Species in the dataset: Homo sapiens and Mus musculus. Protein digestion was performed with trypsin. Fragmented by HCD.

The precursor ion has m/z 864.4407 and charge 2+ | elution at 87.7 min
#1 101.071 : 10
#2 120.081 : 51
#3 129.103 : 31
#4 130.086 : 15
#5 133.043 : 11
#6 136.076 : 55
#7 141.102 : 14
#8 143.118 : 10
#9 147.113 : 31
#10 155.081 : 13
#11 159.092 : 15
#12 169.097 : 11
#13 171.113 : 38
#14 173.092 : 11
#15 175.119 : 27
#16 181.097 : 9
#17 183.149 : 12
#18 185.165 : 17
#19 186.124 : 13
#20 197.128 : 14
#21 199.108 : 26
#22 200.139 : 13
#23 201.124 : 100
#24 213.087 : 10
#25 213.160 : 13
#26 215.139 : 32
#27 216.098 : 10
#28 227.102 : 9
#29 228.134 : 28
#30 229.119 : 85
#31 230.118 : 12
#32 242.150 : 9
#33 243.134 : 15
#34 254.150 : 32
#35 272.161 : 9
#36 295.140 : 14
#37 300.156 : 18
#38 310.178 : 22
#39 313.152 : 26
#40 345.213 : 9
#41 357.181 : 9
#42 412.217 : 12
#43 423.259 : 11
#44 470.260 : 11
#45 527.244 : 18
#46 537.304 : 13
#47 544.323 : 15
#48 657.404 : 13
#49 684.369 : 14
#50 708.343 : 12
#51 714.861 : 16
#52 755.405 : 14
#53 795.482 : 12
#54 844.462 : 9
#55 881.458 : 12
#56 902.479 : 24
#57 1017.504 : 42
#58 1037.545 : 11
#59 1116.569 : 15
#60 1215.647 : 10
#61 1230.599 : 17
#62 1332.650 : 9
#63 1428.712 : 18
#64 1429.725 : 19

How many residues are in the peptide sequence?
Peptide length = 15 residues.

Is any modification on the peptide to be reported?
No, none to report.

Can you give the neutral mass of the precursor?
By the relation M = (m/z − 1.00728) × 2, M is 1726.867 Da.

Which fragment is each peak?
147.113 y1+, 310.178 y2+, 423.259 y3+, 537.304 y4+, 684.369 y5+, 755.405 y6+, 902.479 y7+, 1017.504 y8+, 1116.569 y9+, 1230.599 y10+, 1428.712 y12+, 714.861 y12++, 229.119 b2+, 300.156 b3+, 129.103 y1-H2O+, 130.086 y1-NH3+, 201.124 a2+, 272.161 a3+, 141.102 internal AP-CO, 169.097 internal AP, 171.113 internal PT-CO, 181.097 internal PT-H2O, 199.108 internal PT, 200.139 internal NL-CO, 216.098 internal TN, 228.134 internal NL, 295.140 internal PTN-H2O, 313.152 internal PTN, 412.217 internal PTNV, 527.244 internal PTNVD, 120.081 imm(F), 136.076 imm(Y), 1429.725 y12+ M+1

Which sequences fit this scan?
- DLAPTNVDFAFNLYK 99%

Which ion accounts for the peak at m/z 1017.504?
The peak at m/z 1017.504 is assigned to y8+, which represents the last 8 residues (DFAFNLYK), charge 1+.

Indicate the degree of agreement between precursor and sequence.
theoretical_mz=864.4356; error=+5.9 ppm.

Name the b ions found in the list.
b2 and b3.

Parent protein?
Corticosteroid-binding globulin (Serpina6, Q06770, Mus musculus), residues 33 to 47.